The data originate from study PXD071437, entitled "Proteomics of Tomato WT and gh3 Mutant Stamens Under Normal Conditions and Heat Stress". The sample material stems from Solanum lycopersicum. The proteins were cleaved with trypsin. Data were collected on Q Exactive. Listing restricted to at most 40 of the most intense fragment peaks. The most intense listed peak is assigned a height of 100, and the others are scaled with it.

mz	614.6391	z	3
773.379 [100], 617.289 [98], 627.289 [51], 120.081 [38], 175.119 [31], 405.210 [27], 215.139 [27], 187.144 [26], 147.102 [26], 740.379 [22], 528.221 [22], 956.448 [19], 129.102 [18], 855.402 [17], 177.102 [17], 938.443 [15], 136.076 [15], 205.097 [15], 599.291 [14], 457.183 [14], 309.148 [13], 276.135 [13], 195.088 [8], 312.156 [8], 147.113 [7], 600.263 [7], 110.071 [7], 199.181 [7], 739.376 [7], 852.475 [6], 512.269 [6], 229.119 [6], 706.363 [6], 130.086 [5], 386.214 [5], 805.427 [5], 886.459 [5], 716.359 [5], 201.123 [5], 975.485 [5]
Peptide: GHFDAVLDTIGVPDTER, 0.99
PTMs: none; Mass error: -0.0 ppm; From protein: Enoyl reductase (ER) domain-containing protein (LOC101255066, A0A3Q7J5H4); Observed mass: 1840.895 Da
Ions assigned: 110.071 imm. H, 120.081 imm. F, 175.119 y1, 187.144 int. TI-CO, 195.088 b2, 201.123 int. LD-CO, 215.139 int. TI, 229.119 int. LD, 309.148 y5++, 312.156 int. VPD, 405.210 y3, 457.183 b4, 528.221 b5, 599.291 a6, 600.263 y5-NH3, 617.289 y5, 627.289 b6, 716.359 y6, 740.379 b7, 773.379 y7, 855.402 b8, 886.459 y8, 938.443 b9-H2O, 956.448 b9